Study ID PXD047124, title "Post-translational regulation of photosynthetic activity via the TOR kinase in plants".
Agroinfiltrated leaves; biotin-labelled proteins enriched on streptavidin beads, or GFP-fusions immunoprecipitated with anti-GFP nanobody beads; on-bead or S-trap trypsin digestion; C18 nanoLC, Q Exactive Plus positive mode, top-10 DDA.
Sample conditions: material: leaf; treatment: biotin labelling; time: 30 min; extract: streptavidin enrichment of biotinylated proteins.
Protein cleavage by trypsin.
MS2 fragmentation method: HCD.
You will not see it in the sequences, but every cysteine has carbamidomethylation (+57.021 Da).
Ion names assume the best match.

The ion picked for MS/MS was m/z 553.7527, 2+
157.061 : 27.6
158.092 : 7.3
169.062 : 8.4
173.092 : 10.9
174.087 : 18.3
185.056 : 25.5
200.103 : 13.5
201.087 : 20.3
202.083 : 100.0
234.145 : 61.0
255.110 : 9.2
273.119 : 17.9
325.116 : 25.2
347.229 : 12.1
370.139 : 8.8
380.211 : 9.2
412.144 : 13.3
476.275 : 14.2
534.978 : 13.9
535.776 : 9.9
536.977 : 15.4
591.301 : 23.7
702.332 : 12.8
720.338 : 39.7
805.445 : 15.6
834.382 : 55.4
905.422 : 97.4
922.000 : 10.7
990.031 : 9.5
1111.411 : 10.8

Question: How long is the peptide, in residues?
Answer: The peptide has 10 residues.

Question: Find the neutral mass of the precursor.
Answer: 1105.491 Da = 2 × (m/z − 1.00728).

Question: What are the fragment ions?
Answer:
234.145 → y2
347.229 → y3
476.275 → y4
591.301 → y5
720.338 → y6
834.382 → y7
905.422 → y8
202.083 → b2
273.119 → b3
702.332 → y6-H2O
185.056 → b2-NH3
255.110 → b3-H2O
370.139 → b4-NH3
174.087 → a2

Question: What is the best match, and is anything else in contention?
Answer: SNANEDEISK - 0.99

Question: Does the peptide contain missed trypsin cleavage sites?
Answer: Zero missed sites.

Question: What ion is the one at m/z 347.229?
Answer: The ion observed at m/z 347.229 is y3. It represents the last 3 residues (ISK), charge 1+.

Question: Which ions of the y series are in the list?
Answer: y2, y3, y4, y5, y6, y7 and y8.

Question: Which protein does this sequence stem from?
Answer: Glycosyltransferase (LOC104238194, A0A1U7XWB3, Nicotiana sylvestris), residues 156 to 165; it is shared, with other genes numbering 3.